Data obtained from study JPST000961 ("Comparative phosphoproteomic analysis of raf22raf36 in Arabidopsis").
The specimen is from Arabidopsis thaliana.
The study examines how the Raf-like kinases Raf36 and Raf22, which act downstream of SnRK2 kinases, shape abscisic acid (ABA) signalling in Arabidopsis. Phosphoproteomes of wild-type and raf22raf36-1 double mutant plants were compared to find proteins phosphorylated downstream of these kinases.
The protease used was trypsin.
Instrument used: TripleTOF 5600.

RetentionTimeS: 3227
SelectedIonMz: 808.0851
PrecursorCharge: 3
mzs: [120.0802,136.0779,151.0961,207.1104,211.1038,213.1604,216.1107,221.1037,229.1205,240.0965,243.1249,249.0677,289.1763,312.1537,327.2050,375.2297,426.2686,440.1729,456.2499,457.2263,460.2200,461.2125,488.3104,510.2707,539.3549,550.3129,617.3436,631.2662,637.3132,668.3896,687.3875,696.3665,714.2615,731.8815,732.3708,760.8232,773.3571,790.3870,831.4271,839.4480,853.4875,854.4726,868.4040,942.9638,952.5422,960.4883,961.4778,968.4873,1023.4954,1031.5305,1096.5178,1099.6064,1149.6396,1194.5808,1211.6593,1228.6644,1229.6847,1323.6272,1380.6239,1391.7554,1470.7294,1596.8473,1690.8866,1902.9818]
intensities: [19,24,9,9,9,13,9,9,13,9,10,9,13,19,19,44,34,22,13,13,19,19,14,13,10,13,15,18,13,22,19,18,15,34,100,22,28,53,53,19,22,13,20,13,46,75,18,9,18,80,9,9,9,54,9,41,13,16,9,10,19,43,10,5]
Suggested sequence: VINVLEGQVFEYAEVDEIVEK [almost certain]
Modified residues: none
Molecular formula: C110H172N24O37
Theoretical neutral mass: 2421.2315 Da
Error: +0.8 ppm
Cleavages seen: 15 of 20
Order not fixed by the main ion series: V1-I2, G7-Q8, E14-V15, V19-K21
Fragment assignments: [(375.2297, "y3 +VEK"), (488.3104, "y4 +I"), (617.3436, "y5 +E"), (732.3708, "y6 +D"), (960.4883, "y8 +EV"), (1031.5305, "y9 +A"), (1194.5808, "y10 +Y"), (1323.6272, "y11 +E"), (213.1604, "b2 +VI"), (327.2050, "b3 +N"), (426.2686, "b4 +V"), (539.3549, "b5 +L"), (668.3896, "b6 +E"), (853.4875, "b8 +GQ"), (952.5422, "b9 +V"), (1099.6064, "b10 +F"), (1228.6644, "b11 +E"), (1690.8866, "b15"), (229.1205, "int EV"), (457.2263, "int VDEI"), (120.0802, "imm. F"), (136.0779, "imm. Y")]